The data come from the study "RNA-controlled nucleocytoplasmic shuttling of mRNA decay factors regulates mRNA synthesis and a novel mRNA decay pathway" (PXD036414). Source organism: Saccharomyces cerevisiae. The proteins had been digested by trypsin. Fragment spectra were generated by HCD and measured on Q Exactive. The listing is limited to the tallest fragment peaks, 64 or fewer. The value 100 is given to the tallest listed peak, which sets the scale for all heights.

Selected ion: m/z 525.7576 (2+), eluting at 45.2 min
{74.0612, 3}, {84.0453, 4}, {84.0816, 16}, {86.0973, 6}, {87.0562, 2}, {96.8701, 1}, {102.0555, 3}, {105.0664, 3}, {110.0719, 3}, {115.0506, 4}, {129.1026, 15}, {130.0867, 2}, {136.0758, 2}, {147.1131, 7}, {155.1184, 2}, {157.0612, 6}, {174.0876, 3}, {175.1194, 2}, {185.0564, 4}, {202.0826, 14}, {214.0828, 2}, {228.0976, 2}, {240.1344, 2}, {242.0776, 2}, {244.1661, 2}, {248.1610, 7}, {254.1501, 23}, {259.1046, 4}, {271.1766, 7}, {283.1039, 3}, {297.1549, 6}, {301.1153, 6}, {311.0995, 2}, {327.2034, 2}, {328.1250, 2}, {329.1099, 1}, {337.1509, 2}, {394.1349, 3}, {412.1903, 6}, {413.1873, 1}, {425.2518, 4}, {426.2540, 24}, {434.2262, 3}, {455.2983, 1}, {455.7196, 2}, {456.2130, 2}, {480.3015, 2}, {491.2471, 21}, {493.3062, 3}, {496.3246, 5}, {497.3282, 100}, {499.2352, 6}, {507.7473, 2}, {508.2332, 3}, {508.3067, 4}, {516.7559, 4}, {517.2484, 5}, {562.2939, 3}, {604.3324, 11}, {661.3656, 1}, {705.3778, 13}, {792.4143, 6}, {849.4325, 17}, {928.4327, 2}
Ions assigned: {"147.1131": "y1 +K", "248.1610": "y2 +T", "434.2262": "y4 +GE", "491.2471": "y5 +G", "604.3324": "y6 +I", "705.3778": "y7 +T", "792.4143": "y8 +S", "849.4325": "y9 +G", "202.0826": "b2 +SN", "259.1046": "b3 +G", "129.1026": "y1-H2O", "130.0867": "y1-NH3", "185.0564": "b2-NH3", "242.0776": "b3-NH3", "328.1250": "b4-H2O", "329.1099": "b4-NH3", "174.0876": "a2", "516.7559": "prec-H2O^2", "517.2484": "prec-NH3^2", "74.0612": "imm. T", "84.0453": "imm. E-H2O", "84.0816": "imm. K-NH3", "86.0973": "imm. L/I", "87.0562": "imm. N", "102.0555": "imm. E"}
Rank 1: SNGSTIGGETK
How sure: very strong, 99%
Modified residues: none; Calculated monoisotopic mass: 1049.4989 Da; Precursor mass error: +1.6 ppm; Explained intensity: 41%; Backbone bonds with an ion: 8 of 10; From protein: 5'-3' exoribonuclease 1 (XRN1, P22147); Measured neutral mass: 1049.501 Da; Order not fixed by the main ion series: S1-N2, G8-E9